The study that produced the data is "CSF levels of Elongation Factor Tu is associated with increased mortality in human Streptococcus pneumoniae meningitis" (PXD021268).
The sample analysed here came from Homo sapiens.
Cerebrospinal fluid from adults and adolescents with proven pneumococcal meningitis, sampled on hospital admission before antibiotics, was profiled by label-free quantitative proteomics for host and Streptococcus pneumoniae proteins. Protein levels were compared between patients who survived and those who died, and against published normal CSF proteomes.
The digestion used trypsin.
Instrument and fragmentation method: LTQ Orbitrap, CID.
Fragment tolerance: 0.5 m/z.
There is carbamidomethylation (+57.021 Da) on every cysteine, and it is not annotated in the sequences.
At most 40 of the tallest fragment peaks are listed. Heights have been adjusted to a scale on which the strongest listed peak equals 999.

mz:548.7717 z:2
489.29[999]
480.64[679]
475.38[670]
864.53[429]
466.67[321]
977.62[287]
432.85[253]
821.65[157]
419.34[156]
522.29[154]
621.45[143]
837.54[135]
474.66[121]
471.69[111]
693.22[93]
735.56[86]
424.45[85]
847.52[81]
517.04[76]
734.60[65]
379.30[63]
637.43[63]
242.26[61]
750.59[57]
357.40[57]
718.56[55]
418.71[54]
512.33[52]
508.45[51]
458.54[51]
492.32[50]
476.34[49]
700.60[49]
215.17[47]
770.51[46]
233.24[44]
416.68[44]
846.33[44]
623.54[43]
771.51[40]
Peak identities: 215.17: y2-18, 233.24: y2, 242.26: b2, 379.30: b3, 419.34: y7-18^2+, 432.85: b7^2+, 475.38: b4-17, 489.29: b8^2+, 621.45: b5, 735.56: b6, 837.54: y7-18, 847.52: b7-17, 864.53: b7, 977.62: b8
Best hit: LQHLENELT
Match probability: 0.99
Modified residues: none; Theoretical neutral mass: 1095.5560 Da; Precursor mass error: -24.8 ppm; Share of listed intensity explained: 56%; Bond coverage: 6 of 8; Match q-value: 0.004; Organism: Homo sapiens; Observed mass: 1095.529 Da; Specificity: one end was not made by the enzyme